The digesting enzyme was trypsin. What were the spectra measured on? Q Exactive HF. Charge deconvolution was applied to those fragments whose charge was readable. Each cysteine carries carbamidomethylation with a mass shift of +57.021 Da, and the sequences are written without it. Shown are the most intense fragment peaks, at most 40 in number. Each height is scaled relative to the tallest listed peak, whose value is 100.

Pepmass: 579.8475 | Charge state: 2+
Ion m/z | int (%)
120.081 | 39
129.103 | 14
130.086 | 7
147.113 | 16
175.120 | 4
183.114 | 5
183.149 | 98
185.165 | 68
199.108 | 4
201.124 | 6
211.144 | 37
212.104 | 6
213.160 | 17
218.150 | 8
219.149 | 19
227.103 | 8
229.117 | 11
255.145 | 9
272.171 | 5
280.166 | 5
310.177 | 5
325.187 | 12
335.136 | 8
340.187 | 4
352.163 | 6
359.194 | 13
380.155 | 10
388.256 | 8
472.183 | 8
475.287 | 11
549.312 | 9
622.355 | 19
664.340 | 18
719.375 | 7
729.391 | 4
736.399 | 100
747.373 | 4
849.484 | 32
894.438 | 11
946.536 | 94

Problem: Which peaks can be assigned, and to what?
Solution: 147.113 (y1), 218.150 (y2), 388.256 (y4), 475.287 (y5), 622.355 (y6), 736.399 (y7), 849.484 (y8), 946.536 (y9), 213.160 (b2), 129.103 (y1-H2O), 130.086 (y1-NH3), 201.124 (y2-NH3), 719.375 (y7-NH3), 185.165 (a2), 183.149 (internal LP-CO), 211.144 (internal LP), 325.187 (internal PIN), 120.081 (imm(F))

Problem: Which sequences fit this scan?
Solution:
  VLPINFSGLAK [99%]

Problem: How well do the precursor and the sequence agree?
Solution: Error in ppm: -0.3 (calculated m/z 579.8477).

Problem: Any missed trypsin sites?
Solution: None present.

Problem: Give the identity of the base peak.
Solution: At m/z 736.399: y7, corresponding to the last 7 residues (NFSGLAK), charge 1+.

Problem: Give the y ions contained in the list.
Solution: y1, y2, y4, y5, y6, y7, y8 and y9.